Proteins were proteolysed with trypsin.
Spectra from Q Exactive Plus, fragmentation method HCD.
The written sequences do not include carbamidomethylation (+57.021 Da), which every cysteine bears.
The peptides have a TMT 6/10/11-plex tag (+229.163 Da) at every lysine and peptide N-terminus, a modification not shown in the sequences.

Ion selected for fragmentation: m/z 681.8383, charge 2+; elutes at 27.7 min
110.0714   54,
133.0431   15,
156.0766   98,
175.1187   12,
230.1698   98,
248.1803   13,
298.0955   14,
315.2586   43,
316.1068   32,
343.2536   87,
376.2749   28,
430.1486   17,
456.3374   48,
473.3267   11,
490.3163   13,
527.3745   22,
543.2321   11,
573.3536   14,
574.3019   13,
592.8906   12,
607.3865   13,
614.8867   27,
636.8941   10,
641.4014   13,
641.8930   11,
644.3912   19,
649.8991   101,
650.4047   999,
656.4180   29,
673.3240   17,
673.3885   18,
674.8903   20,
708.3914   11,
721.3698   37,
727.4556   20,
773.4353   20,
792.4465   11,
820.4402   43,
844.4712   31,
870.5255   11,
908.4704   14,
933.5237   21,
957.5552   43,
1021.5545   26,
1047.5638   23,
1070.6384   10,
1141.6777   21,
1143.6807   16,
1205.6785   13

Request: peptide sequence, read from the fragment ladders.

From precursor m/z 681.8383 and charge 2+, the neutral mass comes to 1361.662 Da.

We read the y series from the C-terminus, starting from water plus a proton (19.018):
y1 156.0766: +137.0588 = H
y2 316.1068: +160.0302 = C(+57.02)
y3 430.1486: +114.0418 = N
y4 543.2321: +113.0835 = L/I
MH+ - last y ion: 819.44 = an unread stretch

b ladder, starting at 1.007 for a proton, read from the N-terminus:
b(n) 574.3019: +573.2946 = an unread stretch
b(n) 721.3698: +147.0679 = F
b(n) 820.4402: +99.0704 = V
b(n) 933.5237: +113.0835 = L/I
b(n) 1047.5638: +114.0401 = N
Whole peptide (MH+, less water) minus the last b ion: 297.09 = a gap (could be C(+57.02) + H, in either order)

These steps get as far as [gap 573.2946]FVLNCH, leaving the gaps open. Read L as L or I.

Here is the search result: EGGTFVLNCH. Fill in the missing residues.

573.2946: (+229.16)-EGGT, 573.296 by calculation
Total: 1361.660 Da calculated, 1361.662 Da from the precursor.

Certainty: 99%
Fragment annotation: y1 = 156.0766; y2 = 316.1068; y3 = 430.1486; y4 = 543.2321; b4 = 574.3019; b5 = 721.3698; b6 = 820.4402; b7 = 933.5237; b8 = 1047.5638; y2-H2O = 298.0955; a6 = 792.4465; prec-NH3++ = 673.3240; immonium H = 110.0714; immonium C(cam) = 133.0431; intact tag = 230.1698